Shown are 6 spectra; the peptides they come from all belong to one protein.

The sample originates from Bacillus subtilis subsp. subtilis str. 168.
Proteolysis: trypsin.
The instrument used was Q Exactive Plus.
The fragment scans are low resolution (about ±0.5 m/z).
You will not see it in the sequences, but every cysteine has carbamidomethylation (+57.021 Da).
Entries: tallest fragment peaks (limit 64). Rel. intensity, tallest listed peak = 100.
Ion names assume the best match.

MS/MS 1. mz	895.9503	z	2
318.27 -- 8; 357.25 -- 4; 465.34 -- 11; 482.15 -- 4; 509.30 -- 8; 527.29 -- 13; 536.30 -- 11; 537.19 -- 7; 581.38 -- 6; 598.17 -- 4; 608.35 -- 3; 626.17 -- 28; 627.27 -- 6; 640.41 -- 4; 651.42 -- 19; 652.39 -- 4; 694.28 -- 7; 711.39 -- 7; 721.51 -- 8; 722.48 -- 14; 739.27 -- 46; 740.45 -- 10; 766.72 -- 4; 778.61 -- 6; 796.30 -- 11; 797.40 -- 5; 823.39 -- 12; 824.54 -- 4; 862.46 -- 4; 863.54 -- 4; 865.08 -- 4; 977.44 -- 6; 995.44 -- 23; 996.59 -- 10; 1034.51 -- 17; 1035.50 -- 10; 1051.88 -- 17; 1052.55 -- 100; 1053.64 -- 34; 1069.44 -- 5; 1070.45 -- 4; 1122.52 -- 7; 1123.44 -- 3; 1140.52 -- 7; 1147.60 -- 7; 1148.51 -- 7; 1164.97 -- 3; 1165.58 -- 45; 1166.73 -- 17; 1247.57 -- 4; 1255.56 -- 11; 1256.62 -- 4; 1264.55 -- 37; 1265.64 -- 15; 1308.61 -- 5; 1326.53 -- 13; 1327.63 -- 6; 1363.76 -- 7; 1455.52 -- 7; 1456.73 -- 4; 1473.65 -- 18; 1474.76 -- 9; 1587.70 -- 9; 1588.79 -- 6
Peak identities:
m/z 318.27: y3 +NGK
m/z 465.34: y4 +F
m/z 536.30: y5 +A
m/z 651.42: y6 +D
m/z 722.48: y7 +A
m/z 823.39: y8 +T
m/z 995.44: y10 +DG
m/z 1052.55: y11 +G
m/z 1165.58: y12 +L
m/z 1264.55: y13 +V
m/z 1363.76: y14 +V
m/z 357.25: b4
m/z 527.29: b6 +AV
m/z 626.17: b7 +V
m/z 739.27: b8 +L
m/z 796.30: b9 +G
m/z 1069.44: b12 +DGT
m/z 1140.52: b13 +A
m/z 1255.56: b14 +D
m/z 1326.53: b15 +A
m/z 1473.65: b16 +F
m/z 1587.70: b17 +N
m/z 862.46: y9-H2O
m/z 977.44: y10-H2O
m/z 1034.51: y11-H2O
m/z 1147.60: y12-H2O
m/z 1148.51: y12-NH3
m/z 1247.57: y13-NH3
m/z 509.30: b6-H2O
m/z 608.35: b7-H2O
m/z 721.51: b8-H2O
m/z 778.61: b9-H2O
m/z 1122.52: b13-H2O
m/z 1308.61: b15-H2O
m/z 711.39: a8
m/z 627.27: b7 M+1
m/z 652.39: y6 M+1
m/z 740.45: b8 M+1
m/z 797.40: b9 M+1
m/z 824.54: y8 M+1
m/z 996.59: y10 M+1
m/z 1035.50: y11-H2O M+1
m/z 1053.64: y11 M+1
m/z 1070.45: b12 M+1
m/z 1123.44: b13-H2O M+1
m/z 1166.73: y12 M+1
m/z 1256.62: b14 M+1
m/z 1265.64: y13 M+1
m/z 1327.63: b15 M+1
m/z 1474.76: b16 M+1
m/z 1588.79: b17 M+1
Best match: AGLDAVVLGDGTADAFNGK, probability 0.99

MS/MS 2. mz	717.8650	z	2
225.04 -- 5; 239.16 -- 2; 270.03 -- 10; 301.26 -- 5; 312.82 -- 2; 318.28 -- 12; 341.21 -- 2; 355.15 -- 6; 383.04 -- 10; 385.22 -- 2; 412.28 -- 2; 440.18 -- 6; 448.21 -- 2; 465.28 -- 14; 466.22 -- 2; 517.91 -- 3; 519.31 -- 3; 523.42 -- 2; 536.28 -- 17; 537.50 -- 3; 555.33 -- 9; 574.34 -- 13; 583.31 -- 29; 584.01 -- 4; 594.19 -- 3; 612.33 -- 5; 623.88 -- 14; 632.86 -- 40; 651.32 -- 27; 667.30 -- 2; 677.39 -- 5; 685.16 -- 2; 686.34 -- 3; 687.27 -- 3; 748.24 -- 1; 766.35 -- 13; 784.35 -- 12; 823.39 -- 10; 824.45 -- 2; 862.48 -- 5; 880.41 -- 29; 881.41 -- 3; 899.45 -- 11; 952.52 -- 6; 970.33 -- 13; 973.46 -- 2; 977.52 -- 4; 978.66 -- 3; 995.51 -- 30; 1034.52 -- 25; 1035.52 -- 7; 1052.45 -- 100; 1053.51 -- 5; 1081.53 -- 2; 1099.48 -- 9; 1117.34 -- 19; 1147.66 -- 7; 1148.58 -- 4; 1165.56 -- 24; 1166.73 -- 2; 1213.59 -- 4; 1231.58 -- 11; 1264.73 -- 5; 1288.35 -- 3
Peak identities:
m/z 318.28: y3 +NGK
m/z 465.28: y4 +F
m/z 536.28: y5 +A
m/z 651.32: y6 +D
m/z 823.39: y8 +TA
m/z 880.41: y9 +G
m/z 995.51: y10 +D
m/z 1052.45: y11 +G
m/z 1165.56: y12 +L
m/z 583.31: y12++
m/z 1264.73: y13 +V
m/z 632.86: y13++
m/z 270.03: b3 +AVV
m/z 440.18: b5 +LG
m/z 555.33: b6 +D
m/z 612.33: b7 +G
m/z 784.35: b9 +TA
m/z 899.45: b10 +D
m/z 1231.58: b13 +AFN
m/z 448.21: y4-NH3
m/z 519.31: y5-NH3
m/z 862.48: y9-H2O
m/z 977.52: y10-H2O
m/z 1034.52: y11-H2O
m/z 1147.66: y12-H2O
m/z 574.34: y12-H2O++
m/z 623.88: y13-H2O++
m/z 766.35: b9-H2O
m/z 952.52: b11-H2O
m/z 1099.48: b12-H2O
m/z 1213.59: b13-H2O
m/z 466.22: y4 M+1
m/z 824.45: y8 M+1
m/z 978.66: y10-H2O M+1
m/z 1053.51: y11 M+1
m/z 1166.73: y12 M+1
Best match: AVVLGDGTADAFNGK, probability 0.99

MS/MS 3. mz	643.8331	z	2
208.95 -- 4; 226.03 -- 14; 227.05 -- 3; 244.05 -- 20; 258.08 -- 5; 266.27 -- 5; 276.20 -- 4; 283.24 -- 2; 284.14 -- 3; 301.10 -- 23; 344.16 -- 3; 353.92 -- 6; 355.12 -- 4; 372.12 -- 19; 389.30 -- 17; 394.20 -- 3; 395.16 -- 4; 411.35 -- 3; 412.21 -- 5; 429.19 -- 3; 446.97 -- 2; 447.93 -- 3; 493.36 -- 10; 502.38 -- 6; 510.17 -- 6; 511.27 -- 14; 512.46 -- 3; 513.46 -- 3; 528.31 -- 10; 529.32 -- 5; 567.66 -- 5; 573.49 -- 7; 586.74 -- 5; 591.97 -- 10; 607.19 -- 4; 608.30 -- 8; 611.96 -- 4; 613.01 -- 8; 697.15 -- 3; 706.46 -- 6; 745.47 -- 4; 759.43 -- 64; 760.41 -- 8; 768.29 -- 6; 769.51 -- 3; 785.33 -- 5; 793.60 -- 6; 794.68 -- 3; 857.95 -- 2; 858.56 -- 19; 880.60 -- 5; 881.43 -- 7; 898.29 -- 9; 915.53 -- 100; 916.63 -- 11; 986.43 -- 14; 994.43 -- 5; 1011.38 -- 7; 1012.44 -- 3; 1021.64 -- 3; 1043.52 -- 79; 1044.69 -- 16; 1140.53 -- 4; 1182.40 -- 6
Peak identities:
m/z 276.20: y2 +EK
m/z 389.30: y3 +L
m/z 502.38: y4 +L
m/z 573.49: y5 +A
m/z 759.43: y7 +DA
m/z 858.56: y8 +V
m/z 915.53: y9 +G
m/z 986.43: y10 +A
m/z 1043.52: y11 +G
m/z 244.05: b2 +NE
m/z 301.10: b3 +G
m/z 372.12: b4 +A
m/z 429.19: b5 +G
m/z 528.31: b6 +V
m/z 785.33: b9 +DAA
m/z 898.29: b10 +L
m/z 1011.38: b11 +L
m/z 1140.53: b12 +E
m/z 258.08: y2-H2O
m/z 226.03: b2-H2O
m/z 283.24: b3-H2O
m/z 284.14: b3-NH3
m/z 412.21: b5-NH3
m/z 510.17: b6-H2O
m/z 511.27: b6-NH3
m/z 768.29: b9-NH3
m/z 881.43: b10-NH3
m/z 994.43: b11-NH3
m/z 344.16: a4
m/z 512.46: b6-NH3 M+1
m/z 529.32: b6 M+1
m/z 760.41: y7 M+1
m/z 916.63: y9 M+1
m/z 1012.44: b11 M+1
m/z 1044.69: y11 M+1
Best match: NEGAGVDAALLEK, probability 0.99

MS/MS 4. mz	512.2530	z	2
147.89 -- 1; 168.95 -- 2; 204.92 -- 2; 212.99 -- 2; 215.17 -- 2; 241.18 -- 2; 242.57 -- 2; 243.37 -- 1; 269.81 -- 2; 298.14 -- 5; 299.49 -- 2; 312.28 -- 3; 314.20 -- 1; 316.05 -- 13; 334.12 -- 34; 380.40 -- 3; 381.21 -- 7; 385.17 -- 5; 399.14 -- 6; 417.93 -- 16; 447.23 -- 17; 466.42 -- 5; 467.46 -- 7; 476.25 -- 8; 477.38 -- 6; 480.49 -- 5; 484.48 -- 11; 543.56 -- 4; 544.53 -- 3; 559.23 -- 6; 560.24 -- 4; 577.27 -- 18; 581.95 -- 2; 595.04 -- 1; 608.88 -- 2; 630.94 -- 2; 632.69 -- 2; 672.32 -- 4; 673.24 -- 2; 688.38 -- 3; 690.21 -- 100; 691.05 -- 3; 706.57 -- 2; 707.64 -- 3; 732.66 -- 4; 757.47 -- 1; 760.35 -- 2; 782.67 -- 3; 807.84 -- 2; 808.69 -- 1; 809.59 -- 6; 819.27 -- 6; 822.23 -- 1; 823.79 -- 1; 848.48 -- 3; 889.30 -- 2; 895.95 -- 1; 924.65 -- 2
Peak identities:
m/z 334.12: y3 +EGE
m/z 447.23: y4 +I
m/z 577.27: b5
m/z 690.21: b6 +I
m/z 819.27: b7 +E
m/z 316.05: y3-H2O
m/z 559.23: b5-H2O
m/z 672.32: b6-H2O
m/z 848.48: a8
m/z 691.05: b6 M+1
Best match: TNTFLIEGE, probability 0.99

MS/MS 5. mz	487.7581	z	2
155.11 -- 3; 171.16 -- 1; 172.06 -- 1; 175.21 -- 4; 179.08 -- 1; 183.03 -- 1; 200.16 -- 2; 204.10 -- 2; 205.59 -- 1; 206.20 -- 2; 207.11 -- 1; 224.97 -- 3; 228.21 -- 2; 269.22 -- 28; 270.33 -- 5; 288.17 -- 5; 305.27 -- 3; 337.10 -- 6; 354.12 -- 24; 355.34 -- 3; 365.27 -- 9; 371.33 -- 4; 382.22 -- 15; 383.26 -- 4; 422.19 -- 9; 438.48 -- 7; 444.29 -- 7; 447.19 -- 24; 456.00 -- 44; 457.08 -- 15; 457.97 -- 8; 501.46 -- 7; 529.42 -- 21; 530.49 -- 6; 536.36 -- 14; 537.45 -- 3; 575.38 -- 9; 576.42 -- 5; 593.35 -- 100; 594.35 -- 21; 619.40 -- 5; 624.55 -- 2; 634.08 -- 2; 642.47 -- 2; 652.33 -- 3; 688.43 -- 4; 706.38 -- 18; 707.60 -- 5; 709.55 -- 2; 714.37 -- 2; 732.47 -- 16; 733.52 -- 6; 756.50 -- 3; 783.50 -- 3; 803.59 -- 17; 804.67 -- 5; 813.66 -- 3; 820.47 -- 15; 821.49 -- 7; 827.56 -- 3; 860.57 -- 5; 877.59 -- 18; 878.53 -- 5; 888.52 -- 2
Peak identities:
m/z 175.21: y1 +R
m/z 536.36: y4 +TM[Oxidation]I
m/z 593.35: y5 +G
m/z 706.38: y6 +L
m/z 820.47: y7 +N
m/z 877.59: y8 +G
m/z 155.11: b2 +PG
m/z 269.22: b3 +N
m/z 382.22: b4 +L
m/z 575.38: y5-H2O
m/z 688.43: y6-H2O
m/z 365.27: b4-NH3
m/z 422.19: b5-NH3
m/z 783.50: b8-NH3
m/z 383.26: b4 M+1
m/z 537.45: y4 M+1
m/z 594.35: y5 M+1
m/z 821.49: y7 M+1
m/z 878.53: y8 M+1
Best match: PGNLGTM[Oxidation]IR, probability 0.99

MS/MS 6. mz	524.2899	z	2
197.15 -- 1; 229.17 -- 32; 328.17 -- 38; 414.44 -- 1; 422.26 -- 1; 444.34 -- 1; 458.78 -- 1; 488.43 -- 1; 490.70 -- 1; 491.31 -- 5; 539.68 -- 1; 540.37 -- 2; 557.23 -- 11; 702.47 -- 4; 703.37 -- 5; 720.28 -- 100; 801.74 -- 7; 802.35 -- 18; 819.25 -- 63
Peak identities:
m/z 229.17: y2 +PL
m/z 328.17: y3 +V
m/z 491.31: y4 +Y
m/z 557.23: b5
m/z 720.28: b6 +Y
m/z 819.25: b7 +V
m/z 702.47: b6-H2O
m/z 703.37: b6-NH3
m/z 802.35: b7-NH3
Best match: TDLNLYVPL, probability 0.99

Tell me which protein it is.
23S rRNA (guanosine(2553)-2'-O)-methyltransferase RlmP (rlmP, P94538).

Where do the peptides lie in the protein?
TNTFLIEGE (27-35), PGNLGTMIR (115-123), AGLDAVVLGDGTADAFNGK (128-146), AVVLGDGTADAFNGK (132-146), NEGAGVDAALLEK (205-217), TDLNLYVPL (218-226).

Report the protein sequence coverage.
Coverage 24% (59/248 residues).